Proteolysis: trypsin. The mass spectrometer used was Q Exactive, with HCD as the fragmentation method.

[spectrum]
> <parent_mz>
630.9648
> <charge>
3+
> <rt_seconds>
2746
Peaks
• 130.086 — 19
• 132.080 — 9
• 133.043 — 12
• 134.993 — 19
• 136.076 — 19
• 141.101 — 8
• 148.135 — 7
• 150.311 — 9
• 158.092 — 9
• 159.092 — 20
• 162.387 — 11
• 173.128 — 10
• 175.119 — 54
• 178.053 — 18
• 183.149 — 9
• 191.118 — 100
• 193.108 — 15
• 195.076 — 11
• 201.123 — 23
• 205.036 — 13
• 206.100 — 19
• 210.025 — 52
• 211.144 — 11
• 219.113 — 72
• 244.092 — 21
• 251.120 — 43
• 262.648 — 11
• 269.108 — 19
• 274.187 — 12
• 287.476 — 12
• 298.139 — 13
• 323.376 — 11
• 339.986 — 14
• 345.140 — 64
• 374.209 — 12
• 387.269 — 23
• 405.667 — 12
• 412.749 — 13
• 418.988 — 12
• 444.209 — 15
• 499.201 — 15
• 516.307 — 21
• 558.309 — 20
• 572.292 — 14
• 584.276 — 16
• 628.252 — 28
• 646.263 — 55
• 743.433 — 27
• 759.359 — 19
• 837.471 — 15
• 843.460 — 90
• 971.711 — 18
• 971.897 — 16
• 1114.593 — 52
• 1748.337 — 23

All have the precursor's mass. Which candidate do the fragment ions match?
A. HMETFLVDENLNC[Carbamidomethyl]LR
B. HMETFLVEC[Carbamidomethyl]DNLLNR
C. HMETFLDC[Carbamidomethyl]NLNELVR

Answer C: HMETFLDC[Carbamidomethyl]NLNELVR. Matched ions (b and y): 5 for A, 5 for B and 9 for C.

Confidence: 0.99
Marked peaks: y1 175.119 | y2 274.187 | y3 387.269 | y4 516.307 | y6 743.433 | b2 269.108 | b4 499.201 | b5 646.263 | b6 759.359 | y1-NH3 158.092 | b5-H2O 628.252 | immonium C(cam) 133.043